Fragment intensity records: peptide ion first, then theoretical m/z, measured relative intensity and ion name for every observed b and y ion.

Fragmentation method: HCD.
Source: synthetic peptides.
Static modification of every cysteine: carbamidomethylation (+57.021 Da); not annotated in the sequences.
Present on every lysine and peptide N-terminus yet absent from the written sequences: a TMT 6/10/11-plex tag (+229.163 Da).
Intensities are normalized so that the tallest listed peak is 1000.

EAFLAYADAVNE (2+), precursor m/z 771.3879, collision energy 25
Peak: 761.440, Intensity: 1000 = b(5)
Peak: 262.103, Intensity: 813 = y(2)
Peak: 1181.604, Intensity: 363 = b(9)
Peak: 1280.672, Intensity: 352 = b(10)
Peak: 924.503, Intensity: 297 = b(6)
Peak: 690.402, Intensity: 286 = b(4)
Peak: 1110.567, Intensity: 209 = b(8)
Peak: 995.540, Intensity: 187 = b(7)
Peak: 361.172, Intensity: 143 = y(3)
Peak: 577.318, Intensity: 99 = b(3)
Peak: 148.060, Intensity: 33 = y(1)
Peak: 430.250, Intensity: 33 = b(2)
Peak: 432.209, Intensity: 33 = y(4)
Peak: 547.236, Intensity: 22 = y(5)
Peak: 781.336, Intensity: 22 = y(7)
Peak: 359.213, Intensity: 11 = b(1)

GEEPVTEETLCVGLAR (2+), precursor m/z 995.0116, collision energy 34
Peak: 545.277, Intensity: 1000 = b(3)
Peak: 416.234, Intensity: 540 = b(2)
Peak: 175.119, Intensity: 340 = y(1)
Peak: 741.398, Intensity: 240 = b(5)
Peak: 1444.746, Intensity: 230 = y(13)
Peak: 287.192, Intensity: 160 = b(1)
Peak: 889.492, Intensity: 120 = y(8)
Peak: 971.488, Intensity: 110 = b(7)
Peak: 1018.535, Intensity: 110 = y(9)
Peak: 642.330, Intensity: 100 = b(4)
Peak: 842.446, Intensity: 90 = b(6)
Peak: 1248.625, Intensity: 90 = y(11)
Peak: 1100.531, Intensity: 80 = b(8)
Peak: 515.330, Intensity: 70 = y(5)
Peak: 675.361, Intensity: 70 = y(6)
Peak: 246.156, Intensity: 50 = y(2)
Peak: 788.445, Intensity: 50 = y(7)
Peak: 1147.578, Intensity: 50 = y(10)
Peak: 1201.579, Intensity: 50 = b(9)
Peak: 1314.663, Intensity: 40 = b(10)
Peak: 359.240, Intensity: 30 = y(3)
Peak: 1573.789, Intensity: 30 = y(14)
Peak: 1347.694, Intensity: 20 = y(12)
Peak: 722.877, Intensity: 10 = y(13)++
Peak: 1474.693, Intensity: 10 = b(11)

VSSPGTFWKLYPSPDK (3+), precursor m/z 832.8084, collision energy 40
Peak: 376.276, Intensity: 1000 = y(1)
Peak: 772.440, Intensity: 770 = y(5)
Peak: 588.355, Intensity: 610 = y(3)
Peak: 329.239, Intensity: 430 = b(1)
Peak: 503.303, Intensity: 350 = b(3)
Peak: 416.271, Intensity: 320 = b(2)
Peak: 724.919, Intensity: 290 = b(9)++
Peak: 935.504, Intensity: 220 = y(6)
Peak: 675.387, Intensity: 190 = y(4)
Peak: 905.493, Intensity: 170 = b(7)
Peak: 758.425, Intensity: 160 = b(6)
Peak: 781.461, Intensity: 110 = b(10)++
Peak: 657.377, Intensity: 90 = b(5)
Peak: 1048.588, Intensity: 90 = y(7)
Peak: 1091.572, Intensity: 90 = b(8)
Peak: 491.303, Intensity: 70 = y(2)
Peak: 703.426, Intensity: 40 = y(8)++
Peak: 862.992, Intensity: 40 = b(11)++
Peak: 294.681, Intensity: 30 = y(3)++
Peak: 796.466, Intensity: 20 = y(9)++
Peak: 920.524, Intensity: 20 = y(11)++
Peak: 997.561, Intensity: 20 = y(13)++
Peak: 1448.830, Intensity: 20 = b(9)

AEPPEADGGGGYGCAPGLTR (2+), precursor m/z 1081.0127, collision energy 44
Peak: 301.207, Intensity: 1000 = b(1)
Peak: 430.250, Intensity: 610 = b(2)
Peak: 1222.563, Intensity: 530 = y(13)
Peak: 175.119, Intensity: 390 = y(1)
Peak: 543.325, Intensity: 290 = y(5)
Peak: 527.303, Intensity: 150 = b(3)
Peak: 614.362, Intensity: 110 = y(6)
Peak: 753.398, Intensity: 100 = b(5)
Peak: 1408.627, Intensity: 90 = y(15)
Peak: 831.414, Intensity: 80 = y(8)
Peak: 276.167, Intensity: 70 = y(2)
Peak: 1051.499, Intensity: 60 = y(10)
Peak: 1165.542, Intensity: 60 = y(12)
Peak: 1167.548, Intensity: 60 = b(11)
Peak: 1337.590, Intensity: 60 = y(14)
Peak: 1108.520, Intensity: 50 = y(11)
Peak: 1731.776, Intensity: 50 = y(18)
Peak: 774.393, Intensity: 40 = y(7)
Peak: 939.462, Intensity: 40 = b(7)
Peak: 1053.505, Intensity: 40 = b(9)
Peak: 1537.670, Intensity: 40 = y(16)
Peak: 1634.723, Intensity: 40 = y(17)
Peak: 446.272, Intensity: 30 = y(4)
Peak: 994.477, Intensity: 30 = y(9)

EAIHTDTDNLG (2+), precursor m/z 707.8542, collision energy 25
Peak: 613.796, Intensity: 1000 = b(9)++
Peak: 670.338, Intensity: 910 = b(10)++
Peak: 556.775, Intensity: 300 = b(8)++
Peak: 680.393, Intensity: 110 = b(4)
Peak: 448.737, Intensity: 70 = b(6)++
Peak: 499.261, Intensity: 70 = b(7)++
Peak: 543.334, Intensity: 70 = b(3)
Peak: 781.441, Intensity: 40 = b(5)
Peak: 896.468, Intensity: 40 = b(6)
Peak: 303.166, Intensity: 20 = y(3)
Peak: 391.224, Intensity: 20 = b(5)++
Peak: 430.250, Intensity: 20 = b(2)
Peak: 735.316, Intensity: 20 = y(7)
Peak: 872.374, Intensity: 20 = y(8)
Peak: 1112.542, Intensity: 20 = b(8)
Peak: 519.241, Intensity: 10 = y(5)
Peak: 997.515, Intensity: 10 = b(7)

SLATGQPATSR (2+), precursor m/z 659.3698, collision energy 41
Peak: 787.451, Intensity: 1000 = b(6)
Peak: 317.202, Intensity: 730 = b(1)
Peak: 501.323, Intensity: 580 = b(3)
Peak: 175.119, Intensity: 570 = y(1)
Peak: 430.286, Intensity: 490 = b(2)
Peak: 531.289, Intensity: 420 = y(5)
Peak: 602.371, Intensity: 420 = b(4)
Peak: 888.453, Intensity: 360 = y(9)
Peak: 817.416, Intensity: 280 = y(8)
Peak: 1001.537, Intensity: 270 = y(10)
Peak: 716.369, Intensity: 210 = y(7)
Peak: 262.151, Intensity: 140 = y(2)
Peak: 363.199, Intensity: 80 = y(3)
Peak: 955.541, Intensity: 70 = b(8)
Peak: 434.236, Intensity: 30 = y(4)
Peak: 1056.589, Intensity: 30 = b(9)
Peak: 409.212, Intensity: 20 = y(8)++
Peak: 884.504, Intensity: 20 = b(7)

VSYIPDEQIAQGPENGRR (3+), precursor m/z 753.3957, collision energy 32
Peak: 692.418, Intensity: 1000 = b(4)
Peak: 677.845, Intensity: 929 = y(12)++
Peak: 251.646, Intensity: 428 = y(4)++
Peak: 329.239, Intensity: 357 = b(1)
Peak: 904.498, Intensity: 357 = b(6)
Peak: 175.119, Intensity: 286 = y(1)
Peak: 579.334, Intensity: 286 = b(3)
Peak: 613.323, Intensity: 214 = y(11)++
Peak: 393.204, Intensity: 143 = y(7)++
Peak: 416.271, Intensity: 143 = b(2)
Peak: 785.401, Intensity: 143 = y(7)
Peak: 965.474, Intensity: 143 = y(17)++
Peak: 364.694, Intensity: 71 = y(6)++
Peak: 492.752, Intensity: 71 = y(9)++
Peak: 783.885, Intensity: 71 = y(14)++
Peak: 1033.540, Intensity: 71 = b(7)
Peak: 1161.599, Intensity: 71 = b(8)

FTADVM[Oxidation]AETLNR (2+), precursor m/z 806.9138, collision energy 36
Peak: 664.350, Intensity: 1000 = b(4)
Peak: 377.239, Intensity: 670 = b(1)
Peak: 175.119, Intensity: 530 = y(1)
Peak: 503.294, Intensity: 460 = y(4)
Peak: 763.419, Intensity: 390 = b(5)
Peak: 478.286, Intensity: 300 = b(2)
Peak: 549.323, Intensity: 180 = b(3)
Peak: 703.373, Intensity: 150 = y(6)
Peak: 402.246, Intensity: 130 = y(3)
Peak: 289.162, Intensity: 90 = y(2)
Peak: 910.454, Intensity: 60 = b(6)
Peak: 632.336, Intensity: 50 = y(5)
Peak: 949.477, Intensity: 50 = y(8)
Peak: 981.491, Intensity: 30 = b(7)
Peak: 1110.534, Intensity: 30 = b(8)
Peak: 1236.589, Intensity: 20 = y(11)
Peak: 850.409, Intensity: 10 = y(7)
Peak: 1064.504, Intensity: 10 = y(9)
Peak: 1135.541, Intensity: 10 = y(10)
Peak: 1211.582, Intensity: 10 = b(9)

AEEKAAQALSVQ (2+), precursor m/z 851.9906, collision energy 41
Peak: 593.845, Intensity: 1000 = b(7)++
Peak: 629.364, Intensity: 640 = b(8)++
Peak: 529.816, Intensity: 350 = b(6)++
Peak: 147.076, Intensity: 200 = y(1)
Peak: 685.906, Intensity: 150 = b(9)++
Peak: 559.292, Intensity: 120 = b(3)
Peak: 1186.683, Intensity: 120 = b(7)
Peak: 916.550, Intensity: 110 = b(4)
Peak: 987.588, Intensity: 110 = b(5)
Peak: 430.250, Intensity: 100 = b(2)
Peak: 729.422, Intensity: 100 = b(10)++
Peak: 1058.625, Intensity: 100 = b(6)
Peak: 301.207, Intensity: 80 = b(1)
Peak: 1257.720, Intensity: 60 = b(8)
Peak: 246.145, Intensity: 40 = y(2)
Peak: 1370.804, Intensity: 20 = b(9)

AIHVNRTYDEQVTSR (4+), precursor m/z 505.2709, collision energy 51
Peak: 301.207, Intensity: 1000 = b(1)
Peak: 414.291, Intensity: 720 = b(2)
Peak: 175.119, Intensity: 410 = y(1)
Peak: 363.199, Intensity: 310 = y(3)
Peak: 551.350, Intensity: 230 = b(3)
Peak: 462.267, Intensity: 160 = y(4)
Peak: 262.151, Intensity: 150 = y(2)
Peak: 276.179, Intensity: 130 = b(3)++
Peak: 573.292, Intensity: 130 = y(14)+++
Peak: 382.734, Intensity: 40 = b(5)++
Peak: 460.785, Intensity: 40 = b(6)++
Peak: 590.326, Intensity: 30 = y(5)
Peak: 719.368, Intensity: 30 = y(6)
Peak: 307.526, Intensity: 20 = b(6)+++
Peak: 325.713, Intensity: 20 = b(4)++
Peak: 433.905, Intensity: 20 = b(9)+++
Peak: 764.462, Intensity: 20 = b(5)
Peak: 592.841, Intensity: 10 = b(8)++
Peak: 834.395, Intensity: 10 = y(7)

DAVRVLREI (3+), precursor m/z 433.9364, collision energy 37
Peak: 416.234, Intensity: 1000 = b(2)
Peak: 345.197, Intensity: 740 = b(1)
Peak: 515.303, Intensity: 580 = b(3)
Peak: 478.306, Intensity: 510 = y(8)++
Peak: 336.206, Intensity: 480 = b(4)++
Peak: 417.246, Intensity: 400 = y(3)
Peak: 629.398, Intensity: 380 = y(5)
Peak: 530.330, Intensity: 350 = y(4)
Peak: 442.282, Intensity: 250 = b(6)++
Peak: 385.740, Intensity: 180 = b(5)++
Peak: 442.787, Intensity: 150 = y(7)++
Peak: 132.102, Intensity: 100 = y(1)
Peak: 393.253, Intensity: 30 = y(6)++
Peak: 520.332, Intensity: 20 = b(7)++
Peak: 770.472, Intensity: 20 = b(5)

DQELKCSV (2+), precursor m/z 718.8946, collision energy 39
Peak: 345.197, Intensity: 1000 = b(1)
Peak: 602.298, Intensity: 870 = b(3)
Peak: 473.256, Intensity: 380 = b(2)
Peak: 715.382, Intensity: 300 = b(4)
Peak: 722.407, Intensity: 220 = y(4)
Peak: 536.824, Intensity: 170 = b(5)++
Peak: 835.491, Intensity: 140 = y(5)
Peak: 1092.592, Intensity: 100 = y(7)
Peak: 616.839, Intensity: 90 = b(6)++
Peak: 365.149, Intensity: 50 = y(3)
Peak: 964.534, Intensity: 50 = y(6)
Peak: 660.355, Intensity: 40 = b(7)++
Peak: 118.086, Intensity: 30 = y(1)

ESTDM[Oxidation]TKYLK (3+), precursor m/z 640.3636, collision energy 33
Peak: 629.386, Intensity: 1000 = y(6)++
Peak: 662.319, Intensity: 970 = b(4)
Peak: 634.334, Intensity: 940 = b(7)++
Peak: 505.344, Intensity: 770 = y(4)++
Peak: 376.276, Intensity: 410 = y(1)
Peak: 359.213, Intensity: 270 = b(1)
Peak: 652.423, Intensity: 220 = y(3)
Peak: 489.360, Intensity: 210 = y(2)
Peak: 555.868, Intensity: 180 = y(5)++
Peak: 780.939, Intensity: 130 = y(9)++
Peak: 772.408, Intensity: 110 = b(9)++
Peak: 715.866, Intensity: 100 = b(8)++
Peak: 446.245, Intensity: 70 = b(2)
Peak: 686.899, Intensity: 40 = y(7)++
Peak: 737.423, Intensity: 40 = y(8)++